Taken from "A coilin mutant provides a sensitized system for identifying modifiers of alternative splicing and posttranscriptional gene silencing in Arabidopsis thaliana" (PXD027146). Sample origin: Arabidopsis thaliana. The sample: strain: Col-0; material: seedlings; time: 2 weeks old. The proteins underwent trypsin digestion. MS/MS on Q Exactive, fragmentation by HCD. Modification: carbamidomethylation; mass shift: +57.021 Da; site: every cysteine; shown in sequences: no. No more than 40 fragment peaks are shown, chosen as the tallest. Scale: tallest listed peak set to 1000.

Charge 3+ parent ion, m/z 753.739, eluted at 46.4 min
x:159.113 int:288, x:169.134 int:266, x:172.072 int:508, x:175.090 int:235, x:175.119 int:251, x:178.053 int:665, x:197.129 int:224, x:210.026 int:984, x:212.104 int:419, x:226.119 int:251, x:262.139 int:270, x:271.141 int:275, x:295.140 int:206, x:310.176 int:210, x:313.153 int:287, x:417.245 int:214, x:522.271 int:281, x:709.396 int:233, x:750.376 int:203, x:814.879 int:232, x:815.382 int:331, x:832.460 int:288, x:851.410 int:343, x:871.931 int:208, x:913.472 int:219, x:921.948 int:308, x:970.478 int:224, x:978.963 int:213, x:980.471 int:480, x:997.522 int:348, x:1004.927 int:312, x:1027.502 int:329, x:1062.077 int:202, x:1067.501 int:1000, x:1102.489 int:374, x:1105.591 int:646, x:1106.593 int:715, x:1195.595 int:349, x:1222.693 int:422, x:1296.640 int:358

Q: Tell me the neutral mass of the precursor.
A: The value is 2258.195 Da, the product of (m/z − 1.00728) and 3.

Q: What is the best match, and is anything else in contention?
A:
* HKELLQTLTKSETLDEAFR - 99%

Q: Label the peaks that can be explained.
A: {"y1": 175.119, "y4": 522.271, "y6": 750.376, "b7-H2O": 832.460, "y7": 851.410, "y8": 980.471, "y17^2": 997.522, "y9": 1067.501, "y10": 1195.595, "y11": 1296.640}

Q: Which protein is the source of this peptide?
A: S5 DRBM domain-containing protein (At1g64880, A0A178WD24), residues 172 to 190; it is shared, with other genes numbering 2.